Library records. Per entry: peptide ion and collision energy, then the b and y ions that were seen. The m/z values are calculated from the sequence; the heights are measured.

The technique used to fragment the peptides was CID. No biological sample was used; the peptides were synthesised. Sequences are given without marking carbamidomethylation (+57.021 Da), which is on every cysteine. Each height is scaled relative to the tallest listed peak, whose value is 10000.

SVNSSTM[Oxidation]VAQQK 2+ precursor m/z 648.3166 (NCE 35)
1208.594 (13) <y11>; 1149.521 (1631) <b11>; 1109.526 (1791) <y10>; 1021.462 (2964) <b10>; 995.483 (2737) <y9>; 908.451 (3098) <y8>; 893.403 (3713) <b9>; 822.366 (3140) <b8>; 821.419 (3745) <y7>; 723.298 (905) <b7>
720.371 (1932) <y6>; 604.801 (150) <y11(2+)>; 576.262 (251) <b6>; 573.336 (2710) <y5>; 555.266 (10000) <y10(2+)>; 498.245 (303) <y9(2+)>; 475.215 (1274) <b5>; 474.267 (5103) <y4>; 454.729 (107) <y8(2+)>; 411.213 (95) <y7(2+)>
403.230 (4243) <y3>; 388.183 (955) <b4>; 301.151 (624) <b3>; 275.171 (1703) <y2>; 187.108 (166) <b2>

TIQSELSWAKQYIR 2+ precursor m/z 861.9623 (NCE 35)
1548.806 (898) <b13>; 1508.786 (905) <y12>; 1435.722 (518) <b12>; 1380.727 (3237) <y11>; 1293.695 (1542) <y10>; 1272.658 (1176) <b11>; 1164.652 (6533) <y9>; 1144.600 (191) <b10>; 1051.568 (10000) <y8>; 1016.505 (1072) <b9>
964.536 (6733) <y7>; 945.468 (275) <b8>; 811.438 (1110) <y13(2+)>; 778.457 (7393) <y6>; 774.906 (155) <b13(2+)>; 759.388 (515) <b7>; 754.896 (8247) <y12(2+)>; 718.364 (148) <b12(2+)>; 707.420 (5264) <y5>; 690.867 (3079) <y11(2+)>
672.356 (611) <b6>; 647.351 (658) <y10(2+)>; 579.325 (5479) <y4>; 559.272 (562) <b5>; 526.288 (845) <y8(2+)>; 482.772 (184) <y7(2+)>; 451.266 (2245) <y3>; 430.230 (260) <b4>; 343.198 (723) <b3>; 288.203 (348) <y2>

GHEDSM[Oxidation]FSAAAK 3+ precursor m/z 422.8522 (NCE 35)
907.325 (21) <b8>; 828.392 (6) <y8>; 820.293 (189) <b7>; 741.360 (53) <y7>; 673.225 (1753) <b6>; 605.264 (290) <y11(2+)>; 594.325 (7822) <y6>; 560.722 (387) <b11(2+)>; 536.734 (152) <y10(2+)>; 526.189 (1218) <b5>
525.203 (512) <b10(2+)>; 489.685 (363) <b9(2+)>; 472.213 (229) <y9(2+)>; 454.166 (2522) <b8(2+)>; 447.256 (4727) <y5>; 439.157 (1787) <b4>; 414.700 (3359) <y8(2+)>; 410.650 (10000) <b7(2+)>; 371.184 (1488) <y7(2+)>; 360.224 (3042) <y4>
337.116 (4951) <b6(2+)>; 324.130 (132) <b3>; 297.666 (2502) <y6(2+)>; 289.187 (997) <y3>; 263.598 (90) <b5(2+)>; 224.132 (302) <y5(2+)>; 220.082 (9) <b4(2+)>; 218.150 (284) <y2>; 195.088 (273) <b2>; 147.113 (209) <y1>
145.097 (7) <y3(2+)>

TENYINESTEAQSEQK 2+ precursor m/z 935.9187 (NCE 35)
1724.725 (582) <b15>; 1640.740 (246) <y14>; 1596.666 (535) <b14>; 1526.697 (1102) <y13>; 1467.623 (432) <b13>; 1380.591 (2235) <b12>; 1363.634 (3652) <y12>; 1252.533 (1292) <b11>; 1250.550 (10000) <y11>; 1181.496 (1498) <b10>
1136.507 (2832) <y10>; 1052.453 (419) <b9>; 1007.464 (6011) <y9>; 951.405 (387) <b8>; 920.432 (2283) <y8>; 885.395 (91) <y15(2+)>; 864.373 (1895) <b7>; 820.874 (2158) <y14(2+)>; 819.384 (2201) <y7>; 763.852 (234) <y13(2+)>
735.331 (512) <b6>; 690.342 (4167) <y6>; 682.320 (127) <y12(2+)>; 625.778 (36) <y11(2+)>; 621.288 (1566) <b5>; 619.305 (1548) <y5>; 508.204 (1462) <b4>; 504.236 (20) <y9(2+)>; 491.246 (3152) <y4>; 404.214 (261) <y3>
345.140 (482) <b3>; 275.171 (157) <y2>

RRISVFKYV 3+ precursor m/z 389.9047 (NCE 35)
887.557 (19) <b7>; 855.497 (17) <y7>; 759.462 (44) <b6>; 742.413 (194) <y6>; 655.381 (5) <y5>; 612.394 (59) <b5>; 556.313 (284) <y4>; 525.814 (2842) <b8(2+)>; 506.303 (9409) <y8(2+)>; 444.282 (10000) <b7(2+)>
426.294 (38) <b3>; 409.245 (143) <y3>; 380.235 (5273) <b6(2+)>; 328.194 (187) <y5(2+)>; 313.210 (93) <b2>; 306.701 (151) <b5(2+)>; 281.150 (2366) <y2>; 278.660 (213) <y4(2+)>; 257.166 (162) <b4(2+)>; 205.126 (51) <y3(2+)>
157.108 (628) <b2(2+)>; 118.086 (330) <y1>

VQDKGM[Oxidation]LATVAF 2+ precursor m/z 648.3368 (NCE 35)
1130.587 (979) <b11>; 1068.539 (1078) <y10>; 1059.550 (3108) <b10>; 960.482 (1537) <b9>; 953.512 (251) <y9>; 859.434 (2756) <b8>; 825.417 (188) <y8>; 788.397 (1508) <b7>; 768.396 (174) <y7>; 675.313 (731) <b6>
621.361 (877) <y6>; 565.797 (10000) <b11(2+)>; 534.773 (991) <y10(2+)>; 530.279 (3486) <b10(2+)>; 528.278 (391) <b5>; 508.277 (665) <y5>; 480.745 (1350) <b9(2+)>; 477.260 (220) <y9(2+)>; 437.239 (1285) <y4>; 430.221 (269) <b8(2+)>
343.161 (711) <b3>; 338.160 (73) <b6(2+)>; 336.192 (729) <y3>; 237.123 (1914) <y2>; 228.134 (974) <b2>

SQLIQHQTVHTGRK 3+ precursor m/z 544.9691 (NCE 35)
1273.665 (4) <b11>; 1063.576 (29) <y9>; 1035.558 (259) <b9>; 936.490 (122) <b8>; 926.517 (148) <y8>; 835.442 (90) <b7>; 798.458 (154) <y7>; 773.434 (70) <y13(2+)>; 743.897 (217) <b13(2+)>; 709.405 (10000) <y12(2+)>
707.383 (172) <b6>; 697.410 (221) <y6>; 665.847 (44) <b12(2+)>; 652.863 (4932) <y11(2+)>; 637.336 (211) <b11(2+)>; 598.342 (1217) <y5>; 596.321 (2045) <y10(2+)>; 586.812 (252) <b10(2+)>; 570.325 (122) <b5>; 532.291 (1913) <y9(2+)>
518.283 (227) <b9(2+)>; 468.749 (298) <b8(2+)>; 463.762 (414) <y8(2+)>; 461.283 (720) <y4>; 442.266 (451) <b4>; 418.225 (33) <b7(2+)>; 399.733 (194) <y7(2+)>; 360.235 (210) <y3>; 354.195 (23) <b6(2+)>; 349.209 (36) <y6(2+)>
329.182 (1555) <b3>; 299.675 (315) <y5(2+)>; 216.098 (2281) <b2>

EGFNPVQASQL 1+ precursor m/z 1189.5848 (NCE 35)
1060.542 (249) <y10>; 1058.490 (9937) <b10>; 1003.521 (287) <y9>; 930.432 (6611) <b9>; 856.452 (2556) <y8>; 843.400 (10000) <b8>; 772.362 (3755) <b7>; 742.409 (8052) <y7>; 645.357 (395) <y6>; 644.304 (2107) <b6>
546.288 (2600) <y5>; 545.235 (108) <b5>; 448.183 (397) <b4>; 347.193 (33) <y3>

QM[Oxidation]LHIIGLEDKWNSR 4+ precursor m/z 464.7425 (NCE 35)
1104.543 (18) <y9>; 1051.560 (23) <b9>; 934.438 (9) <y7>; 922.518 (23) <b8>; 841.422 (15) <b14(2+)>; 809.434 (19) <b7>; 805.395 (60) <y6>; 752.412 (12) <b6>; 734.389 (138) <y12(2+)>; 690.368 (113) <y5>
665.859 (332) <y11(2+)>; 647.845 (1604) <b11(2+)>; 639.328 (940) <b5>; 609.317 (3438) <y10(2+)>; 583.797 (551) <b10(2+)>; 562.273 (775) <y4>; 561.284 (269) <b14(3+)>; 552.775 (10000) <y9(2+)>; 532.273 (260) <b13(3+)>; 527.623 (1556) <y13(3+)>
526.284 (889) <b9(2+)>; 526.244 (889) <b4>; 524.265 (673) <y8(2+)>; 494.259 (108) <b12(3+)>; 489.928 (346) <y12(3+)>; 467.723 (144) <y7(2+)>; 444.242 (2031) <y11(3+)>; 406.547 (950) <y10(3+)>; 405.221 (161) <b7(2+)>; 403.201 (2717) <y6(2+)>
389.185 (102) <b3>; 376.710 (352) <b6(2+)>; 376.194 (522) <y3>; 368.853 (663) <y9(3+)>; 349.845 (212) <y8(3+)>; 345.688 (482) <y5(2+)>; 320.168 (361) <b5(2+)>; 312.151 (243) <y7(3+)>; 281.640 (268) <y4(2+)>; 276.101 (154) <b2>
269.137 (25) <y6(3+)>; 263.626 (119) <b4(2+)>; 262.151 (125) <y2>; 230.794 (30) <y5(3+)>; 175.119 (87) <y1>

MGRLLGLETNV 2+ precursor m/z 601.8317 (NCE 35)
1085.577 (298) <b10>; 1071.616 (363) <y10>; 1014.594 (80) <y9>; 971.534 (3362) <b9>; 870.487 (6167) <b8>; 858.493 (601) <y8>; 745.409 (865) <y7>; 741.444 (10000) <b7>; 632.325 (1793) <y6>; 628.360 (964) <b6>
575.304 (720) <y5>; 571.338 (7681) <b5>; 543.292 (254) <b10(2+)>; 536.311 (2083) <y10(2+)>; 507.801 (126) <y9(2+)>; 486.271 (943) <b9(2+)>; 462.219 (3174) <y4>; 458.254 (1757) <b4>; 435.747 (927) <b8(2+)>; 371.226 (108) <b7(2+)>
345.170 (923) <b3>; 333.177 (1973) <y3>; 286.173 (14) <b5(2+)>; 232.129 (1334) <y2>; 189.069 (42) <b2>

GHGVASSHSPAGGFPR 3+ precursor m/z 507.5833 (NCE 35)
1170.565 (5) <y12>; 1102.502 (12) <b13>; 1099.528 (15) <y11>; 1012.496 (23) <y10>; 925.464 (70) <y9>; 917.422 (8) <b10>; 820.370 (1858) <b9>; 788.405 (2218) <y8>; 733.338 (706) <b8>; 732.361 (22) <y15(2+)>
701.373 (9888) <y7>; 663.831 (10000) <y14(2+)>; 635.320 (1517) <y13(2+)>; 625.289 (337) <b14(2+)>; 604.320 (856) <y6>; 596.279 (485) <b7>; 585.786 (2169) <y12(2+)>; 551.755 (138) <b13(2+)>; 550.268 (484) <y11(2+)>; 533.283 (1831) <y5>
523.244 (227) <b12(2+)>; 509.247 (16) <b6>; 494.733 (740) <b11(2+)>; 476.262 (426) <y4>; 463.236 (506) <y9(2+)>; 459.215 (294) <b10(2+)>; 422.215 (447) <b5>; 419.240 (192) <y3>; 410.688 (9736) <b9(2+)>; 394.706 (1659) <y8(2+)>
367.172 (2252) <b8(2+)>; 351.190 (6821) <y7(2+)>; 351.178 (6821) <b4>; 272.172 (159) <y2>; 267.145 (11) <y5(2+)>; 255.127 (95) <b6(2+)>; 252.109 (565) <b3>; 195.088 (3298) <b2>; 175.119 (19) <y1>

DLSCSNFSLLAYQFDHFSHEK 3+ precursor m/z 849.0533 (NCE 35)
1761.779 (59) <b15>; 1646.752 (74) <b14>; 1634.796 (26) <y13>; 1521.712 (97) <y12>; 1499.683 (44) <b13>; 1408.628 (199) <y11>; 1337.591 (595) <y10>; 1208.562 (512) <b11>; 1200.024 (404) <b20(2+)>; 1174.528 (315) <y9>
1137.525 (623) <b10>; 1066.973 (256) <b18(2+)>; 1046.469 (663) <y8>; 1024.440 (368) <b9>; 1023.457 (540) <b17(2+)>; 949.923 (245) <b16(2+)>; 934.952 (9531) <y15(2+)>; 911.356 (254) <b8>; 899.401 (584) <y7>; 861.418 (10000) <y14(2+)>
824.324 (1538) <b7>; 817.902 (5344) <y13(2+)>; 784.374 (1227) <y6>; 761.360 (5673) <y12(2+)>; 704.818 (1664) <y11(2+)>; 677.256 (1029) <b6>; 669.299 (1013) <y10(2+)>; 647.315 (530) <y5>; 587.767 (571) <y9(2+)>; 563.213 (785) <b5>
523.738 (361) <y8(2+)>; 500.246 (641) <y4>; 476.181 (418) <b4>; 450.204 (191) <y7(2+)>; 413.214 (347) <y3>; 392.690 (1485) <y6(2+)>; 324.161 (92) <y5(2+)>; 316.150 (1900) <b3>; 276.155 (186) <y2>; 250.627 (58) <y4(2+)>

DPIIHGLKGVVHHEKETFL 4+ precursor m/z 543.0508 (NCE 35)
1295.674 (13) <y11>; 1266.732 (6) <b12>; 1139.584 (9) <y9>; 1129.673 (49) <b11>; 1040.516 (65) <y8>; 1030.604 (30) <b10>; 1019.547 (13) <b18(2+)>; 931.536 (33) <b9>; 922.513 (108) <y16(2+)>; 903.457 (547) <y7>
895.489 (86) <b16(2+)>; 874.515 (129) <b8>; 865.970 (766) <y15(2+)>; 830.968 (198) <b15(2+)>; 797.441 (2137) <y14(2+)>; 768.930 (330) <y13(2+)>; 766.398 (1449) <y6>; 746.420 (610) <b7>; 712.388 (1182) <y12(2+)>; 702.399 (236) <b13(2+)>
685.390 (2455) <y18(3+)>; 680.034 (10000) <b18(3+)>; 648.341 (3354) <y11(2+)>; 637.356 (1216) <y5>; 633.870 (2527) <b12(2+)>; 619.830 (1094) <y10(2+)>; 597.328 (1316) <b16(3+)>; 576.314 (2856) <b5>; 570.296 (510) <y9(2+)>; 554.314 (370) <b15(3+)>
531.963 (4980) <y14(3+)>; 515.806 (838) <b10(2+)>; 512.956 (790) <y13(3+)>; 509.261 (148) <y4>; 468.602 (1129) <b13(3+)>; 466.272 (295) <b9(2+)>; 452.232 (5298) <y7(2+)>; 439.255 (735) <b4>; 437.761 (391) <b8(2+)>; 413.556 (139) <y10(3+)>
383.703 (107) <y6(2+)>; 380.533 (286) <y9(3+)>; 380.218 (286) <y3>; 373.713 (114) <b7(2+)>; 347.510 (60) <y8(3+)>; 344.206 (66) <b10(3+)>; 326.171 (1892) <b3>; 317.171 (67) <b6(2+)>; 311.184 (43) <b9(3+)>; 292.176 (31) <b8(3+)>
288.661 (52) <b5(2+)>; 279.170 (613) <y2>; 213.087 (1026) <b2>